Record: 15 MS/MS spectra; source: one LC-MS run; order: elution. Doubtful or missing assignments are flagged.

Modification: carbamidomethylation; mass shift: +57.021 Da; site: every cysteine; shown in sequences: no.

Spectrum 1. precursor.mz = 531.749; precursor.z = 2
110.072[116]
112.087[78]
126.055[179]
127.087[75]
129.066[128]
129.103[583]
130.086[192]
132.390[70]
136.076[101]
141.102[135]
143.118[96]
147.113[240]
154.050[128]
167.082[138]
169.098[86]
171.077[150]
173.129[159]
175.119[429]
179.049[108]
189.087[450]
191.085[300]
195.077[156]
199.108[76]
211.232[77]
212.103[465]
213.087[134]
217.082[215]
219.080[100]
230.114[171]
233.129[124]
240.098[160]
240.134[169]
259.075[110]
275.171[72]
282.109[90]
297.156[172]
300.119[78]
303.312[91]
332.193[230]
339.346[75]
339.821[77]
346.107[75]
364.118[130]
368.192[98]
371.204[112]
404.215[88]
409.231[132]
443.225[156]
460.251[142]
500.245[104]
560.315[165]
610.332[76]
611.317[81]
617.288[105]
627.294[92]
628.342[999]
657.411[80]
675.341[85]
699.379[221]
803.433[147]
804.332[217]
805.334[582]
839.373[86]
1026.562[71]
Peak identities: 147.113 = y1; 275.171 = y2; 332.193 = y3; 460.251 = y4; 628.342 = y6; 699.379 = y7; 217.082 = b2; 364.118 = b3; 129.103 = y1-H2O; 130.086 = y1-NH3; 443.225 = y4-NH3; 611.317 = y6-NH3; 300.119 = b3-CH4SO; 346.107 = b3-H2O; 189.087 = a2; 240.134 = APA internal; 297.156 = PAQ internal; 368.192 = APAQ internal
Peptide: SEM(ox)APAQGQK, probability 0.99
From protein: Ribosome-binding protein 1 (Rrbp1, Q99PL5)
Residues: 803-812
Observed mass: 1061.483 Da

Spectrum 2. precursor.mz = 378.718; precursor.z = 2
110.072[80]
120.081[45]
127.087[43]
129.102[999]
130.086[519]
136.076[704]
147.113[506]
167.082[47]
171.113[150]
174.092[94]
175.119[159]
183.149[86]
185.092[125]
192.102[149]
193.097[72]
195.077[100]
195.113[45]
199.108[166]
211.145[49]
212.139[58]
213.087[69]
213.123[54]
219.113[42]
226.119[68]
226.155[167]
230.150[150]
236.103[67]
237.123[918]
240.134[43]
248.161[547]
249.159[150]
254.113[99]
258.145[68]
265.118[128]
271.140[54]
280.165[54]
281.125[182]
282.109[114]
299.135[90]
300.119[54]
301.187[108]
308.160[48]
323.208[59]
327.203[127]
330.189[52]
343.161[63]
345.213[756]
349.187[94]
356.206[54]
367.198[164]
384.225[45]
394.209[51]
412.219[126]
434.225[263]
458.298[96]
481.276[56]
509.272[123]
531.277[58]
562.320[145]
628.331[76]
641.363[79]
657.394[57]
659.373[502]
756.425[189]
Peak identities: 147.113 = y1; 301.187 = y3; 628.331 = y6; 258.145 = b2; 129.102 = y1-H2O; 130.086 = y1-NH3; 226.155 = y2-H2O; 481.276 = y5-H2O; 240.134 = b2-H2O; 230.150 = a2; 756.425 = precursor
Peptide: KETPGPK, probability 0.50 / PKTGEPK, probability 0.15 / another sequence or form, probability 0.35
More than one peptide fits the precursor and some of the fragments.
Observed mass: 755.421 Da

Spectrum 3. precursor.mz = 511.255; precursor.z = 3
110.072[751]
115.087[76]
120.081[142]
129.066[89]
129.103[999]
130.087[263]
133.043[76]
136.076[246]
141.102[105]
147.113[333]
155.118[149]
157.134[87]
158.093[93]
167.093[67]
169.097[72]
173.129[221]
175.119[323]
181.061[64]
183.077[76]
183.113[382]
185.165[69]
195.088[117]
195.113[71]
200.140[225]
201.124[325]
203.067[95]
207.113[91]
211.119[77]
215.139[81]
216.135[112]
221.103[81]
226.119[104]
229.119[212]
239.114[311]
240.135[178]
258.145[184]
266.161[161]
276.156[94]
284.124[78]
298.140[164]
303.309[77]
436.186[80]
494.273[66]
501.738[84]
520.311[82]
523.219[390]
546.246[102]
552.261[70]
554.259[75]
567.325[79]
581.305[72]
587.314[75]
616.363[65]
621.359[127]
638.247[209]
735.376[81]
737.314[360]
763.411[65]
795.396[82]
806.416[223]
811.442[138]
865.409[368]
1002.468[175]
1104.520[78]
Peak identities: 147.113 = y1; 276.156 = y2; 436.186 = y3; 523.219 = y4; 638.247 = y5; 737.314 = y6; 865.409 = y7; 1002.468 = y8; 501.738 = y8 2+; 552.261 = y9 2+; 229.119 = b2; 129.103 = y1-H2O; 130.087 = y1-NH3; 258.145 = y2-H2O; 298.140 = b3-H2O; 201.124 = a2; 110.072 = Imm-H; 133.043 = Imm-C(cam)
Peptide: LDSLTHKVDSCEK, probability 0.99
From protein: Chloride channel CLIC-like protein 1 (Clcc1, Q99LI2)
Residues: 71-83
Observed mass: 1530.743 Da

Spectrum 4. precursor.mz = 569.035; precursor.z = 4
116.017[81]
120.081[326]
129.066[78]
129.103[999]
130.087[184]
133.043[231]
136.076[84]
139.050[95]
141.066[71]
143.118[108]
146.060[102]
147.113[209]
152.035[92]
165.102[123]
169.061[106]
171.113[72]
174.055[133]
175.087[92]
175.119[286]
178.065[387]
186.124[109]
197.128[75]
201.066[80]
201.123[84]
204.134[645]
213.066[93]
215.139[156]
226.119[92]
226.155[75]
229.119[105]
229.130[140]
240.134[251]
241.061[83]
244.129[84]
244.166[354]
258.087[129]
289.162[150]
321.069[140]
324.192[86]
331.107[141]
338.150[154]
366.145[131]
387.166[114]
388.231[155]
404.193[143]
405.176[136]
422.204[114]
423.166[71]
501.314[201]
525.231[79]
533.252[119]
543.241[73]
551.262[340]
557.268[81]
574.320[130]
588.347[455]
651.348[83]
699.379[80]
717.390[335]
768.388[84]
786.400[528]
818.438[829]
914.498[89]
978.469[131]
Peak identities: 147.113 = y1; 244.166 = y2; 574.320 = y5; 786.400 = y7; 914.498 = y8; 557.268 = b5; 129.103 = y1-H2O; 130.087 = y1-NH3; 226.155 = y2-H2O; 768.388 = y7-H2O; 169.061 = b2-NH3; 133.043 = Imm-C(cam)
Peptide: GQDKQTCAVELEKPDTQTPK, probability 0.90
From protein: Nuclear protein MDM1 (Mdm1, Q9D067)
Residues: 470-489
Observed mass: 2272.111 Da
Likely co-fragmented peptide: CCTESLVNR (2+), giving 175.119 = y1; 289.162 = y2; 321.069 = b2; 388.231 = y3; 501.314 = y4; 588.347 = y5; 717.390 = y6; 818.438 = y7; 978.469 = y8

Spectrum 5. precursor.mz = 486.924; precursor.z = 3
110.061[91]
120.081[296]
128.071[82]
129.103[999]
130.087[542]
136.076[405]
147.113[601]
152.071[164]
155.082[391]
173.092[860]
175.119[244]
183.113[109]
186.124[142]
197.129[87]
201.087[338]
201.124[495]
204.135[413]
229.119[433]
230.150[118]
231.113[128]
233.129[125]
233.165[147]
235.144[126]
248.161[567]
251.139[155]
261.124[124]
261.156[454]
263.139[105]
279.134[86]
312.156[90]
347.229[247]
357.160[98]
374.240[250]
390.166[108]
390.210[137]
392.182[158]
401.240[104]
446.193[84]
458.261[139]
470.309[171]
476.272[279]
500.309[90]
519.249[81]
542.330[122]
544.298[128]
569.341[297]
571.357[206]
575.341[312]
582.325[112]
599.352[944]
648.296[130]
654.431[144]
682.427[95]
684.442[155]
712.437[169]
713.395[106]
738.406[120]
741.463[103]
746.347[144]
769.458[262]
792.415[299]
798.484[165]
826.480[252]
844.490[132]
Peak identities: 175.119 = y1; 390.210 = y3; 519.249 = y4; 648.296 = y5; 569.341 = b5; 682.427 = b6; 654.431 = a6
Peptide: IRELGIEEESQR, probability 0.90
From protein: Coiled-coil domain containing 170 (Ccdc170, D3YXL0)
Residues: 355-366
Observed mass: 1457.750 Da

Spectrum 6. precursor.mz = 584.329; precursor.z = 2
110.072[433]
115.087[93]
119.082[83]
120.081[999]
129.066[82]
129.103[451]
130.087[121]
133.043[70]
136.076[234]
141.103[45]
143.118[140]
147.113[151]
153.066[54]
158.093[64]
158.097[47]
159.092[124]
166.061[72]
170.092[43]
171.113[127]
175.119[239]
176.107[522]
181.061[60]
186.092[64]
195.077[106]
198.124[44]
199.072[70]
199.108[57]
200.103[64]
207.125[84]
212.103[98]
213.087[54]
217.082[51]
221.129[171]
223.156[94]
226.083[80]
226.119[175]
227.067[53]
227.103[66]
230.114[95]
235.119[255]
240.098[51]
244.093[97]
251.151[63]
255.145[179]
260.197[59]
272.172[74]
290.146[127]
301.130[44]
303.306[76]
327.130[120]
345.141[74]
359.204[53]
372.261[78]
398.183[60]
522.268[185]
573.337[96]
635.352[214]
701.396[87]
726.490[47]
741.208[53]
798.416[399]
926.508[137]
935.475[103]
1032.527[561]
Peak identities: 175.119 = y1; 290.146 = y2; 573.337 = y5; 701.396 = y6; 926.508 = y8; 171.113 = b2; 158.093 = y1-NH3; 143.118 = a2
Peptide: AVAPQQGLLDR, probability 0.90
From protein: Zinc finger MYM-type protein 4 (Zmym4, A2A791)
Residues: 261-271
Observed mass: 1166.643 Da
Likely co-fragmented peptide: FTQDTQPHYIYSPR (3+), giving 272.172 = y2; 359.204 = y3; 522.268 = y4; 635.352 = y5; 798.416 = y6; 935.475 = y7; 1032.527 = y8

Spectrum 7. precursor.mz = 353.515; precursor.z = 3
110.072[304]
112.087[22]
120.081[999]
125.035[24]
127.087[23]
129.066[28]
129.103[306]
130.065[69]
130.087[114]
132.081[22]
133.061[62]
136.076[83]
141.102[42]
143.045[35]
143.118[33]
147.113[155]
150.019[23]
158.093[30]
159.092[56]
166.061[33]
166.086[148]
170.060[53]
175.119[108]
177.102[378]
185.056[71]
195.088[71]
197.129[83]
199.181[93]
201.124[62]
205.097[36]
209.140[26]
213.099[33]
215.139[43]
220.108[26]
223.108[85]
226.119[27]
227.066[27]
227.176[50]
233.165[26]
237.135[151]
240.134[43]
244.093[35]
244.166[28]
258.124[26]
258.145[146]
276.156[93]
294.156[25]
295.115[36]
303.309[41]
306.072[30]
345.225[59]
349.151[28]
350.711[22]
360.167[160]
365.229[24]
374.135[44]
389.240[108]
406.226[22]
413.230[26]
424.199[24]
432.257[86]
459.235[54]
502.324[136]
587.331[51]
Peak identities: 166.086 = y1; 223.108 = y2; 360.167 = y3; 459.235 = y4; 587.331 = y5; 350.711 = y6 2+; 205.097 = y2-H2O; 406.226 = y7-NH3 2+; 294.156 = VHG internal; 365.229 = KVH internal; 110.072 = Imm-H; 120.081 = Imm-F
Peptide: DDQLKVHGF, probability 0.99
From protein: Eukaryotic translation initiation factor 1 (Eif1, P48024)
Residues: 105-113
Observed mass: 1057.523 Da

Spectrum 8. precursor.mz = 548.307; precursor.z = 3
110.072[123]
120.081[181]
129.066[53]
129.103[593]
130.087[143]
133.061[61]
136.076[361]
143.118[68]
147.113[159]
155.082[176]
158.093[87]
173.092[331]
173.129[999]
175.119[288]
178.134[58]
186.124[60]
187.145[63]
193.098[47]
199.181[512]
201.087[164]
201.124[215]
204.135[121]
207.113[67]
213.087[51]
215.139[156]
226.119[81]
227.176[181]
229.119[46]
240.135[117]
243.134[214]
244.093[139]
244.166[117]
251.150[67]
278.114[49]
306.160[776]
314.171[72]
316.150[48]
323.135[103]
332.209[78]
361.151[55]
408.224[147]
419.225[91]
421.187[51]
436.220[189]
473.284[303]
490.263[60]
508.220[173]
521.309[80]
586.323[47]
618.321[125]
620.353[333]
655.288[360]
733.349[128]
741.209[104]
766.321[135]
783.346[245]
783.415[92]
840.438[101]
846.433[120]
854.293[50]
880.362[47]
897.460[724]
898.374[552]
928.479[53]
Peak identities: 147.113 = y1; 204.135 = y2; 419.225 = y4; 490.263 = y5; 618.321 = y7; 733.349 = y8; 846.433 = y9; 227.176 = b2; 129.103 = y1-H2O; 130.087 = y1-NH3; 186.124 = y2-H2O; 199.181 = a2
Peptide: IILEAEKIDGAASQGK, probability 0.90
From protein: GTP-binding protein Rheb (Rheb, Q921J2)
Residues: 163-178
Observed mass: 1641.899 Da

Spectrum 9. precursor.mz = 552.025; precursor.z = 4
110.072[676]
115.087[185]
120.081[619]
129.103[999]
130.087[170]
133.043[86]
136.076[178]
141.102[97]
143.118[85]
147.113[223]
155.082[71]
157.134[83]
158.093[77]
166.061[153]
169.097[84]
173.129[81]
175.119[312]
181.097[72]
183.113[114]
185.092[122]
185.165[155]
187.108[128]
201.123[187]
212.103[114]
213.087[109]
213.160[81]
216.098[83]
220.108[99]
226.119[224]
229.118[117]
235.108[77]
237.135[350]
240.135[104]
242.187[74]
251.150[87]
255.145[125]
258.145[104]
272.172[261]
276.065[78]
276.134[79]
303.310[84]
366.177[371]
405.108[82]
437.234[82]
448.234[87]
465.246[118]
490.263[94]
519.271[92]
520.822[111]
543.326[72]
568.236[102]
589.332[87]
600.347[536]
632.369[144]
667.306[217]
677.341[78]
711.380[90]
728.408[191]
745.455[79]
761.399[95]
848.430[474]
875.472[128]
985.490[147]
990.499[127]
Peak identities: 175.119 = y1; 448.234 = y3; 519.271 = y4; 761.399 = y6; 848.430 = y7; 985.490 = y8; 237.135 = b2; 366.177 = b3; 465.246 = b4; 667.306 = b6; 158.093 = y1-NH3; 216.098 = AGS internal; 240.135 = GSL-H2O internal; 258.145 = GSL internal; 110.072 = Imm-H; 133.043 = Imm-C(cam)
Peptide: VHEVSDPQAGSLHSELACLR, probability 0.99
From protein: Pericentrin (Pcnt, P48725)
Residues: 1485-1504
Observed mass: 2204.071 Da

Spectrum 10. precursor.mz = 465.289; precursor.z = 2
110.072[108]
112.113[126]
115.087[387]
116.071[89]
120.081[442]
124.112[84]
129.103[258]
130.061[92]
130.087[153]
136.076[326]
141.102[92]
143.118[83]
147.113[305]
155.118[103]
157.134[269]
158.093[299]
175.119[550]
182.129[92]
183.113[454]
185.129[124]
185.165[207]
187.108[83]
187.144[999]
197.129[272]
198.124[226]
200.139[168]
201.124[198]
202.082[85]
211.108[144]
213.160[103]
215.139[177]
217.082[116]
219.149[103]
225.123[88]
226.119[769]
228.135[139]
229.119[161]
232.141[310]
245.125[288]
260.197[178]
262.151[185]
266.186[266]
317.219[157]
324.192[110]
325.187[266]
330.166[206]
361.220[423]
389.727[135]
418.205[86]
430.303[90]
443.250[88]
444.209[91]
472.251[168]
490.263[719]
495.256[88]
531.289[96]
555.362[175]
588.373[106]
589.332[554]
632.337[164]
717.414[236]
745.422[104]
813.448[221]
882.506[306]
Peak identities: 147.113 = y1; 260.197 = y2; 228.135 = b2; 444.209 = b4; 129.103 = y1-H2O; 130.087 = y1-NH3; 211.108 = b2-NH3; 200.139 = a2
Peptide: LNSELLLK, probability 0.90
From protein: Centrosomal protein of 135 kDa (Cep135, Q6P5D4)
Residues: 382-389
Observed mass: 928.563 Da
Likely co-fragmented peptide: TLEASLGLK (2+), giving 215.139 = b2; 317.219 = y3; 430.303 = y4; 588.373 = y6; 717.414 = y7

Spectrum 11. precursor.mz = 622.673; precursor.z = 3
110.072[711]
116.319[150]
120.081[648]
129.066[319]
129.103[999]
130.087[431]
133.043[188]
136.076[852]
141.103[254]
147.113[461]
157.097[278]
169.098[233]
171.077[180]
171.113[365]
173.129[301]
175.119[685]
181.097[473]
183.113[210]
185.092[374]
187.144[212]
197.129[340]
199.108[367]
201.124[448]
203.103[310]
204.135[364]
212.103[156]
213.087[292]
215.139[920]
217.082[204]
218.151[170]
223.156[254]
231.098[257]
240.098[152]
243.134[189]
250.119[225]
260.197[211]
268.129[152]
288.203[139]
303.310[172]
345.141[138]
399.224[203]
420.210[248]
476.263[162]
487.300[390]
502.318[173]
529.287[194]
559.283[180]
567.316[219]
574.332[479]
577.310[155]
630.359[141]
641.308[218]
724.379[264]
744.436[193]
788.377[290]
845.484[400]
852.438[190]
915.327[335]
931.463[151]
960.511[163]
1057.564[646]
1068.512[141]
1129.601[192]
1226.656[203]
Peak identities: 175.119 = y1; 487.300 = y4; 574.332 = y5; 744.436 = y7; 845.484 = y8; 960.511 = y9; 1057.564 = y10; 529.287 = y10 2+; 243.134 = b2; 215.139 = a2; 399.224 = PTLS internal; 567.316 = PTLSPA internal
Peptide: ELPTLSPAPDTGLSPSKR, probability 0.90
From protein: Phosphatidylinositol 4-kinase beta (Pi4kb, Q8BKC8)
Residues: 253-270
Observed mass: 1864.997 Da

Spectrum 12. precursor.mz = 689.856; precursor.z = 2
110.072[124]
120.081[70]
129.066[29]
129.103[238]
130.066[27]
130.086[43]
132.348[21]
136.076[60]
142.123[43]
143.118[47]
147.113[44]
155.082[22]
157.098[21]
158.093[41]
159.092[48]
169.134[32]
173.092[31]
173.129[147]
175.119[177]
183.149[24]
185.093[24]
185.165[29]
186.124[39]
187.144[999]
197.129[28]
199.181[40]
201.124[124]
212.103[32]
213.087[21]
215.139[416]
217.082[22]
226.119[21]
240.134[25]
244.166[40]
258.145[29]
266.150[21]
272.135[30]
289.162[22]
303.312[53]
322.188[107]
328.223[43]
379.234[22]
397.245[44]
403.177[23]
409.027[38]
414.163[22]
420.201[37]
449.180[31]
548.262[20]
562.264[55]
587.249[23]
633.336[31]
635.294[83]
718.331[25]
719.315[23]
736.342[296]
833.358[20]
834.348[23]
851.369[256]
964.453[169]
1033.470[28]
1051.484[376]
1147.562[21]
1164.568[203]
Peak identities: 175.119 = y1; 289.162 = y2; 420.201 = y3; 548.262 = y4; 635.294 = y5; 736.342 = y6; 851.369 = y7; 964.453 = y8; 1051.484 = y9; 1164.568 = y10; 215.139 = b2; 328.223 = b3; 158.093 = y1-NH3; 272.135 = y2-NH3; 403.177 = y3-NH3; 718.331 = y6-H2O; 719.315 = y6-NH3; 833.358 = y7-H2O; 834.348 = y7-NH3; 1033.470 = y9-H2O; 197.129 = b2-H2O; 397.245 = b4-H2O; 187.144 = a2; 173.129 = IS-CO internal; 201.124 = IS internal; 217.082 = DT internal
Peptide: TIISLDTSQMNR, probability 0.99
From protein: Alkyldihydroxyacetonephosphate synthase, peroxisomal (Agps, Q8C0I1)
Residues: 241-252
Observed mass: 1377.697 Da

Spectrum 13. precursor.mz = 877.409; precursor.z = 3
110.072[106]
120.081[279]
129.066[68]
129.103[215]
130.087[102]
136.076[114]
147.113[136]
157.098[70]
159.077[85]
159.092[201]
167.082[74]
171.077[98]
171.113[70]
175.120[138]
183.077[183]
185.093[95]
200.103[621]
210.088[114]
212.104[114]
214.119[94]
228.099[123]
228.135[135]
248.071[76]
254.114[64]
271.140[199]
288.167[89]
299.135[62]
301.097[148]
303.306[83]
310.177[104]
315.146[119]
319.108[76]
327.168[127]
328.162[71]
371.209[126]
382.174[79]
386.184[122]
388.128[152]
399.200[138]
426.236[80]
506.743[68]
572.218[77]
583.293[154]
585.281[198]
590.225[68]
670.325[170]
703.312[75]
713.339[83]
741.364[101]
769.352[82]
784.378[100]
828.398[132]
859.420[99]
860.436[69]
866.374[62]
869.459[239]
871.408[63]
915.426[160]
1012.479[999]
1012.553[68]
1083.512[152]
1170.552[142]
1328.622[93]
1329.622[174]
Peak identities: 147.113 = y1; 310.177 = y2; 583.293 = y4; 670.325 = y5; 741.364 = y6; 828.398 = y7; 915.426 = y8; 1012.479 = y9; 506.743 = y9 2+; 1083.512 = y10; 1170.552 = y11; 1328.622 = y13; 200.103 = b2; 271.140 = b3; 399.200 = b4; 585.281 = b5; 713.339 = b6; 784.378 = b7; 871.408 = b8; 129.103 = y1-H2O; 130.087 = y1-NH3; 183.077 = b2-NH3; 254.114 = b3-NH3; 382.174 = b4-NH3; 157.098 = PS-CO internal; 159.077 = AS internal; 167.082 = PS-H2O internal; 171.113 = LG internal; 185.093 = PS internal; 248.071 = SC internal; 301.097 = ASC-H2O internal; 315.146 = QW internal; 319.108 = ASC internal; 328.162 = QAQ internal; 386.184 = AQW internal; 590.225 = PSSASC internal; 136.076 = Imm-Y; 159.092 = Imm-W
Peptide: AQAQWQASCASLGTSAPSSASCLYK, probability 0.99
From protein: Coiled-coil domain-containing protein 187 (Ccdc187, Q8C5V8)
Residues: 170-194
Observed mass: 2629.205 Da

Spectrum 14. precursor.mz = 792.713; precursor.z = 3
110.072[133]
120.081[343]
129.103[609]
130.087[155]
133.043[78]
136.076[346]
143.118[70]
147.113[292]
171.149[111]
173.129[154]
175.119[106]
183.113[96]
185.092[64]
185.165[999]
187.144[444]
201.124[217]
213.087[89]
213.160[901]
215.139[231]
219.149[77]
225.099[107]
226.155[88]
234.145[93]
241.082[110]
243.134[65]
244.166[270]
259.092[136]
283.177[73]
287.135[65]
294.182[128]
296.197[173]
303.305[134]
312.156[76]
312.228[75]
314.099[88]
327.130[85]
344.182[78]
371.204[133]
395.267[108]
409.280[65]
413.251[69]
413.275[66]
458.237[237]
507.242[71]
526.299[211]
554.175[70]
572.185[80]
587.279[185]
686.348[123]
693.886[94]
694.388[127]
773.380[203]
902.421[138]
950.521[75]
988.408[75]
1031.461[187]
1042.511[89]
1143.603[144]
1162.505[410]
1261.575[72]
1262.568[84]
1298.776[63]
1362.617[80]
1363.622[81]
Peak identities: 147.113 = y1; 234.145 = y2; 371.204 = y3; 458.237 = y4; 587.279 = y5; 686.348 = y6; 773.380 = y7; 902.421 = y8; 1031.461 = y9; 1162.505 = y10; 1261.575 = y11; 1362.617 = y12; 213.160 = b2; 312.228 = b3; 413.275 = b4; 129.103 = y1-H2O; 130.087 = y1-NH3; 395.267 = b4-H2O; 185.165 = a2; 173.129 = VT-CO internal; 183.113 = VT-H2O internal; 187.144 = TI-CO internal; 201.124 = VT internal; 215.139 = TI internal; 225.099 = SH internal; 241.082 = EE-H2O internal; 243.134 = IE internal; 259.092 = EE internal; 344.182 = TIE internal; 110.072 = Imm-H; 1262.568 = y11 13C; 1363.622 = y12 13C
Peptide: VLVTIEEDDTVMEESVESHSK, probability 0.99
From protein: N-acetylneuraminate-9-phosphate synthase (Nans, Q99J77)
Residues: 335-355
Observed mass: 2375.117 Da

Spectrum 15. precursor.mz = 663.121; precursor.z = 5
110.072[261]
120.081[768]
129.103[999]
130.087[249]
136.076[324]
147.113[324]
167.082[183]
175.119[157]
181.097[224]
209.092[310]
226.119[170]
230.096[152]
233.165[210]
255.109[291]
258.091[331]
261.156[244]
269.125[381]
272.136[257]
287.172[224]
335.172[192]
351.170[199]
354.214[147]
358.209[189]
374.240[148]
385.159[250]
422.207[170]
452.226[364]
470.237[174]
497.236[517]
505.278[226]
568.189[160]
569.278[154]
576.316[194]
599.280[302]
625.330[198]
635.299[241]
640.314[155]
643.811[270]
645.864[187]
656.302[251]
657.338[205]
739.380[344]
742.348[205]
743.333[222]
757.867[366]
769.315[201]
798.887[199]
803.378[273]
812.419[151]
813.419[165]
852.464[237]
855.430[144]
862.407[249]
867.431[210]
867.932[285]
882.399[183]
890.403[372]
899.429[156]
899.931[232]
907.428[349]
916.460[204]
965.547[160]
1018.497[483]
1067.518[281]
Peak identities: 147.113 = y1; 351.170 = y3; 422.207 = y4; 569.278 = y5; 640.314 = y6; 803.378 = y7; 916.460 = y8; 899.429 = y15 2+; 272.136 = b2; 470.237 = b4; 599.280 = b5; 656.302 = b6; 743.333 = b7; 890.403 = b8; 1018.497 = b9; 643.811 = b12 2+; 757.867 = b14 2+; 129.103 = y1-H2O; 130.087 = y1-NH3; 287.172 = y3-CH4SO; 358.209 = y4-CH4SO; 505.278 = y5-CH4SO; 576.316 = y6-CH4SO; 739.380 = y7-CH4SO; 852.464 = y8-CH4SO; 965.547 = y9-CH4SO; 625.330 = y11-H2O 2+; 867.431 = y15-CH4SO 2+; 255.109 = b2-NH3; 452.226 = b4-H2O; 635.299 = b12-NH3 2+; 862.407 = a8; 230.096 = PC-CO internal; 258.091 = PC internal; 269.125 = PGN internal; 497.236 = PGNID internal; 769.315 = PCLCTH internal; 110.072 = Imm-H; 120.081 = Imm-F; 136.076 = Imm-Y; 867.932 = y15-CH4SO 2+ 13C; 899.931 = y15 2+ 13C
Peptide: DRPTEGSFKPGNIDPCLCTHLIYAFAGM(ox)K, probability 0.99
From protein: Chitinase-like protein 4 (Chil4, Q91Z98)
Residues: 34-62
Observed mass: 3310.569 Da

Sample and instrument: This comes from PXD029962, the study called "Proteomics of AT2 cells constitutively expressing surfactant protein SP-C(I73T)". The biological source of the sample is Mus musculus. Proteomic comparison of isolated lung alveolar type 2 cells from postnatal day 21 mice. Mice carry the surfactant protein C I73T knock-in mutation, with or without AT2-specific Emc3 deletion, and are compared with controls. The aim is to see how Emc3 loss changes the proteome altered by the mutation. Experimental condition: strain: C57BL/6J; material: isolated lung alveolar type 2 cells; genotype: wild type (WT/CreERT). The sample was digested using trypsin. Fragmentation: HCD; instrument: Q Exactive HF.